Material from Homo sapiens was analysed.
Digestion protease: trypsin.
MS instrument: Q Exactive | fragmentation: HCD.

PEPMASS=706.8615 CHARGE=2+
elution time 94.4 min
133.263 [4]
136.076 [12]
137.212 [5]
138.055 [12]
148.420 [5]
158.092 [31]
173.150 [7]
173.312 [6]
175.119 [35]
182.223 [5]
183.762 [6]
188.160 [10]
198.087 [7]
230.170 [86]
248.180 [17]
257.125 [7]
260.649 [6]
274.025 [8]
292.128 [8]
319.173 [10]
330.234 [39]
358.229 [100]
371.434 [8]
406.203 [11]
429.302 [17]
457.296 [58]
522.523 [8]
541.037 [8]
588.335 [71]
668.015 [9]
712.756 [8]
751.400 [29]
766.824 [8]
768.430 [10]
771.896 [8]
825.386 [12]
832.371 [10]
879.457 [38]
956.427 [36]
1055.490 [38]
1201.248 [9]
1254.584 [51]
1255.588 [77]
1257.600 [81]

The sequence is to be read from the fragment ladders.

The precursor, m/z 706.8615 with charge state 2+, has neutral mass 1411.708 Da.

The y ladder begins at 19.018 (water plus a proton) and is read from the C-terminus:
y1 175.119: +156.101 = R
y3 319.173: +144.054 = a gap that may be G + S (this step gives no order)
y4 406.203: +87.030 = S
y? 825.386: +419.183 = a gap (residues unknown)
y? 956.427: +131.041 = M
y? 1055.490: +99.063 = V
Last y ion to whole peptide (MH+): 357.23 = Q with the terminal +229.16

b series, read from the N-terminus, starting from a proton (1.007):
b1 358.229: +357.222 = Q with the terminal +229.16
b2 457.296: +99.067 = V
b3 588.335: +131.039 = M
b4 751.400: +163.065 = Y
b5 879.457: +128.057 = Q

Joining the ladders at b 879.457 and y 406.203: 128.06 = Q

These steps get as far as [+229.1629]-QVMYQQS[144.054 Da]R, leaving the gaps open.

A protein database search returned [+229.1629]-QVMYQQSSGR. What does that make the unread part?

- SG: calculated 144.053, observed 144.054
Its calculated mass is 1411.708 Da, and the precursor gives 1411.708.

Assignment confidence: secure
Interpreted peaks:
- 136.076: imm(Y)
- 158.092: y1-NH3
- 175.119: y1
- 230.170: cleaved tag
- 257.125: int. QQ
- 292.128: int. YQ
- 319.173: y3
- 330.234: a1
- 358.229: b1
- 406.203: y4
- 429.302: a2
- 457.296: b2
- 588.335: b3
- 751.400: b4
- 825.386: y7
- 879.457: b5
- 956.427: y8
- 1055.490: y9